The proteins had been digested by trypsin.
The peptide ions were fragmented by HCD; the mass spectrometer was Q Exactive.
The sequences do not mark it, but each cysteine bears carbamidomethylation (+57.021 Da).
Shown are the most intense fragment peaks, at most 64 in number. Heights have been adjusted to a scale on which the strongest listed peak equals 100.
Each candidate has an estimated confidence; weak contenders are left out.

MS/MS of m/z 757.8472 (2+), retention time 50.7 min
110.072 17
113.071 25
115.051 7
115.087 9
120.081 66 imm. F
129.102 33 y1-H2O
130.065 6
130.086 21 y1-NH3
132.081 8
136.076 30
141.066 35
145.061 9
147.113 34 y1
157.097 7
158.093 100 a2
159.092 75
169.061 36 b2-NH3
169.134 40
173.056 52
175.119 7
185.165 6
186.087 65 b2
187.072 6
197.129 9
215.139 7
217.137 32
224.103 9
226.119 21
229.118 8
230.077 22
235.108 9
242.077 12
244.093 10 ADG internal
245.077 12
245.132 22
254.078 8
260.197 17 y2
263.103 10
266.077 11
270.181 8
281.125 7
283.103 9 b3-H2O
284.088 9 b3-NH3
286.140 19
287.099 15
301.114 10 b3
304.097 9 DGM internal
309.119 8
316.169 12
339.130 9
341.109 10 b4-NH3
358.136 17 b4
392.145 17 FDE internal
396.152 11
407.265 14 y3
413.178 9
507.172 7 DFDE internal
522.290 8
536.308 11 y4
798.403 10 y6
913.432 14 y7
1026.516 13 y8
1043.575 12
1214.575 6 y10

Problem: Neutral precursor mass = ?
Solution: Applying (m/z − 1.00728) × 2 yields 1513.680 Da.

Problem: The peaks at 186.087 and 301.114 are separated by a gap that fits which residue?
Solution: The observed gap, 115.027, agrees with the residue mass of aspartate (D), 115.027.

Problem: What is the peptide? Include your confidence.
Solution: NADGMLDFDEFLK [0.99]

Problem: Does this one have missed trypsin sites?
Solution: It has none.

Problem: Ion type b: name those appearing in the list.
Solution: b2, b3 and b4.

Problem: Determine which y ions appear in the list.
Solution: y1, y2, y3, y4, y6, y7, y8 and y10.